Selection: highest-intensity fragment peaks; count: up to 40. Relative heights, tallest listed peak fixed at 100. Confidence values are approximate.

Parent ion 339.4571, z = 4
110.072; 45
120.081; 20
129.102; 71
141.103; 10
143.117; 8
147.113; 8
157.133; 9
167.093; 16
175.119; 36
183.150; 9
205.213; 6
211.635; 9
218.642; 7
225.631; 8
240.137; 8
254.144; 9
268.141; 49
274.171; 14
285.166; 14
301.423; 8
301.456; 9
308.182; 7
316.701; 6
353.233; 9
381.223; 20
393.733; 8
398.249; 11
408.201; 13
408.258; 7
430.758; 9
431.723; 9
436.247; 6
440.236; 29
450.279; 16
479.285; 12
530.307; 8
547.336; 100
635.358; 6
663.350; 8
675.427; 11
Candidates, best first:
1. QRLPGQKPFKR, secure, 99%
Modified residues: none
Molecular formula: C61H103N21O14
Precursor mass error: -0.0 ppm
Intensity explained: 50%
Bonds covered: 7 of 10
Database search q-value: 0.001
Source protein: Pyridoxal-dependent decarboxylase domain-containing protein 1 (PDXDC1, A0A3Q2LMA8)
Position in protein: 699-709
Observed mass: 1353.799 Da
Order not fixed by the main ion series: Q1-R2, G5-Q6, F9-K10
Peak labels: y4 = 547.336, b2-NH3 = 268.141, y1 = 175.119, imm(F) = 120.081, b3-NH3 = 381.223, y3 = 450.279, b2 = 285.166, y4^2+ = 274.171, y8^2+ = 479.285, y5 = 675.427, b3 = 398.249, y7^2+ = 430.758, y4-NH3 = 530.307, b6-NH3 = 663.350, y6-NH3^2+ = 393.733

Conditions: This sample is of Equus caballus origin. Sample conditions: material: embryo (conceptus). Enzymatic digestion was performed using trypsin. Instrument used: Q Exactive HF. Fragmentation used: HCD.